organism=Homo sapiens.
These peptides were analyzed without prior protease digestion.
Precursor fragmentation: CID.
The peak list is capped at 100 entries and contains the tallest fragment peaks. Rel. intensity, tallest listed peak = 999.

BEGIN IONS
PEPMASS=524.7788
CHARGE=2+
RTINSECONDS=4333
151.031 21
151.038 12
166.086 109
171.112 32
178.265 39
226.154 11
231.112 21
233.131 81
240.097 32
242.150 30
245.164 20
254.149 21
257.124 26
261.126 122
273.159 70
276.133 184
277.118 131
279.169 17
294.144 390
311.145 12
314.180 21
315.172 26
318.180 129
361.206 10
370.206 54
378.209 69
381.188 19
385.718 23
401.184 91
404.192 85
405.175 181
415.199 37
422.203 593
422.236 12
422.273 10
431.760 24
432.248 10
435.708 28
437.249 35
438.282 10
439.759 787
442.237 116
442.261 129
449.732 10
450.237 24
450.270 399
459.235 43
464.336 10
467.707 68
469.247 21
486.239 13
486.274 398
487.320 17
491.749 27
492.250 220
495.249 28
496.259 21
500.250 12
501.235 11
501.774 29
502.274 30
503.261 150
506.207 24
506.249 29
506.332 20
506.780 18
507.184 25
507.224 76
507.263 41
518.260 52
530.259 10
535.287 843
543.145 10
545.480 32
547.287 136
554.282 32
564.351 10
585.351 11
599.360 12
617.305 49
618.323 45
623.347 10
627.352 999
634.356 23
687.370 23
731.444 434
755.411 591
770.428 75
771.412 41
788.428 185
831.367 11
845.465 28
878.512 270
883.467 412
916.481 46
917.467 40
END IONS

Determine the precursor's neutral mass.
Result 1047.543 Da; calc: (m/z − 1.00728) × 2.

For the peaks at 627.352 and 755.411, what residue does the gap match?
The separation is 128.059, consistent with glutamine (Q) at residue mass 128.059.

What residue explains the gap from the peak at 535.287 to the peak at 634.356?
The observed gap, 99.069, agrees with the residue mass of valine (V), 99.068.

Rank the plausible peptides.
M[Oxidation]LPGVLQQF - near certain, 99%

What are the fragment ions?
166.086 = y1 | 233.131 = a2 | 242.150 = LQ internal | 254.149 = PGV internal | 257.124 = QQ internal | 261.126 = b2 | 276.133 = y2-H2O | 277.118 = y2-NH3 | 294.144 = y2 | 370.206 = LQQ internal | 404.192 = y3-H2O | 405.175 = y3-NH3 | 415.199 = b4 | 422.203 = y3 | 450.270 = b5-CH4SO | 496.259 = b5-H2O | 518.260 = y4-NH3 | 535.287 = y4 | 599.360 = a6 | 623.347 = PGVLQQ internal | 627.352 = b6 | 634.356 = y5 | 755.411 = b7 | 788.428 = y7 | 883.467 = b8